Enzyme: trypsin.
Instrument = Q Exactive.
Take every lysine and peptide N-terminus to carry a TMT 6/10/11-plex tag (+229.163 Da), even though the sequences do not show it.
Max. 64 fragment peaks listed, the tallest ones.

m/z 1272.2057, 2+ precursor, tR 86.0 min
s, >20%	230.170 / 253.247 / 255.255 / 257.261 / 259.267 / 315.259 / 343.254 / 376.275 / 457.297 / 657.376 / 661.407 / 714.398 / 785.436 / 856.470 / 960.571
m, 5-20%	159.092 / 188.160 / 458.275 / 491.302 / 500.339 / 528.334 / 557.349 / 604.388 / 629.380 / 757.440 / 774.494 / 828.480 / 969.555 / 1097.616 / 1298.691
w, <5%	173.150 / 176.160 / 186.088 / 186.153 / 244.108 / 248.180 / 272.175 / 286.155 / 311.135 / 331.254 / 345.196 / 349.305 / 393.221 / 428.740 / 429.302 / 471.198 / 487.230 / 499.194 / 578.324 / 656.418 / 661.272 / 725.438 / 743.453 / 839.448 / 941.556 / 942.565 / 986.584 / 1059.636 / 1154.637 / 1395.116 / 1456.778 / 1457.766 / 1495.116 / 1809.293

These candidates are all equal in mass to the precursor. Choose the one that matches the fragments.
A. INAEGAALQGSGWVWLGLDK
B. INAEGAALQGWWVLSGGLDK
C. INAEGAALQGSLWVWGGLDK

Option A, INAEGAALQGSGWVWLGLDK. How many b and y ions does each candidate match? 18 for A, 14 for B and 14 for C.

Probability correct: 0.99
Labelled peaks: 376.28 (y1+) | 491.30 (y2+) | 604.39 (y3+) | 661.41 (y4+) | 774.49 (y5+) | 960.57 (y6+) | 1059.64 (y7+) | 343.25 (b1+) | 457.30 (b2+) | 528.33 (b3+) | 657.38 (b4+) | 714.40 (b5+) | 785.44 (b6+) | 856.47 (b7+) | 969.56 (b8+) | 1097.62 (b9+) | 1154.64 (b10+) | 1298.69 (b12+) | 942.57 (y6-H2O+) | 839.45 (b7-NH3+) | 315.26 (a1+) | 429.30 (a2+) | 500.34 (a3+) | 629.38 (a4+) | 757.44 (a6+) | 828.48 (a7+) | 941.56 (a8+) | 186.09 (internal NA) | 244.11 (internal GW) | 286.16 (internal WV) | 159.09 (immonium W) | 230.17 (cleaved tag)